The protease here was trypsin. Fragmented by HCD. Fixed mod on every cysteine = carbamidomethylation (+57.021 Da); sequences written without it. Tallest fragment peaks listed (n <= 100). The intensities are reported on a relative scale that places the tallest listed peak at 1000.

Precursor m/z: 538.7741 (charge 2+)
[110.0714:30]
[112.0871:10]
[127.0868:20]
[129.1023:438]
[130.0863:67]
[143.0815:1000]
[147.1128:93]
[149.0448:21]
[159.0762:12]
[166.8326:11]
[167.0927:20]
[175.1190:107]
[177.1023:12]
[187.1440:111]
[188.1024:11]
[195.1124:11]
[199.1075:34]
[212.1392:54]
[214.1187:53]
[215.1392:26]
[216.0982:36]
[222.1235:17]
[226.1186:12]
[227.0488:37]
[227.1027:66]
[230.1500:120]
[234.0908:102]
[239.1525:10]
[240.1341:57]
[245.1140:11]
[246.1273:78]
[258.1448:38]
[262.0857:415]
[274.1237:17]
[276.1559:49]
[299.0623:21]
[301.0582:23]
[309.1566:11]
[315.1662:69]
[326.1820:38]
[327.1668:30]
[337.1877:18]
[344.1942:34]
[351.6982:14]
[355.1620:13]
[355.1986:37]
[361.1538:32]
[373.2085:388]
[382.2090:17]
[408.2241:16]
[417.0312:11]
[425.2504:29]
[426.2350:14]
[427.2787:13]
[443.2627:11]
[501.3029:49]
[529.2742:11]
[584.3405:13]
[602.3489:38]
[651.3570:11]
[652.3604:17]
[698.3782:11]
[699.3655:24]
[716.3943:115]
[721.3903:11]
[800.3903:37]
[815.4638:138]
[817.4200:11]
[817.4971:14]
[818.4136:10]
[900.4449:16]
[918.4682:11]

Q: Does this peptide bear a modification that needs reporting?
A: Yes, list carbamylation on the N-terminus.

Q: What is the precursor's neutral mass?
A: That works out to 1075.534 Da: (m/z − 1.00728) × 2.

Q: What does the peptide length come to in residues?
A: Number of residues: 9.

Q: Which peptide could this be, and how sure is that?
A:
1. (carb)-SMVNTKPEK | 0.99

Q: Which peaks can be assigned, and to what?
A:
y1-H2O	129.1023
y1-NH3	130.0863
y1	147.1128
a2	234.0908
y2-H2O	258.1448
b2	262.0857
y2	276.1559
internal VNT	315.1662
internal NTK-H2O	326.1820
internal NTK	344.1942
y3-H2O	355.1986
b3	361.1538
y3	373.2085
internal VNTK	443.2627
y4	501.3029
y5-H2O	584.3405
y5	602.3489
y6-H2O	698.3782
y6-NH3	699.3655
y6	716.3943
y7	815.4638

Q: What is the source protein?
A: Hsp90 co-chaperone Cdc37 (CDC37, Q16543), residues 127 to 135.

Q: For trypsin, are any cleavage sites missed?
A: There are none.

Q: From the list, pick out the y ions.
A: y1, y2, y3, y4, y5, y6 and y7.